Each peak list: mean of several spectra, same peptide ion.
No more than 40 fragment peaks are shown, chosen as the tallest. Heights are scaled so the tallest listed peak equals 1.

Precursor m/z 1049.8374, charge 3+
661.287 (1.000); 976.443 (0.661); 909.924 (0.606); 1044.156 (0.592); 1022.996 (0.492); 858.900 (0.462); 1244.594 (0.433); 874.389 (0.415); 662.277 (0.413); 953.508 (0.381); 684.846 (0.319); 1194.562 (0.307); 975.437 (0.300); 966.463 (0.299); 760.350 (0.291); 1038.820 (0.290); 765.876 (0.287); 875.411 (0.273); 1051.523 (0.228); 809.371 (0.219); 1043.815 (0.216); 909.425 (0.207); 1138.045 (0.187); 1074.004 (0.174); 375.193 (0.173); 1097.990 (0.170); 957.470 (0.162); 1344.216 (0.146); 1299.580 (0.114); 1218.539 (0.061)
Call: VNYHVLQVGDEIYDATLNQTNVGDNNNK [good]
PTMs: none; Calculated monoisotopic mass: 3146.4905 Da; Share of listed intensity explained: 57%; Cleavages seen: 10 of 27; Organism: Zea mays; Stretches of unproven order: V1-V8, G9-Y13, D14-A15, L17-N18, G23-N25, N26-K28
Labelled peaks: 375.193 -> y3; 661.287 -> y6; 760.350 -> y7; 765.876 -> b13++; 809.371 -> y15++; 858.900 -> b15++; 874.389 -> y8; 909.425 -> b16++; 953.508 -> b8; 957.470 -> b17-NH3++; 975.437 -> y9; 1022.996 -> b18++; 1043.815 -> p-H2O+++; 1044.156 -> p-NH3+++; 1097.990 -> y20++; 1194.562 -> b21++

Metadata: The sample is from Zea mays. Fragmentation technique: CID.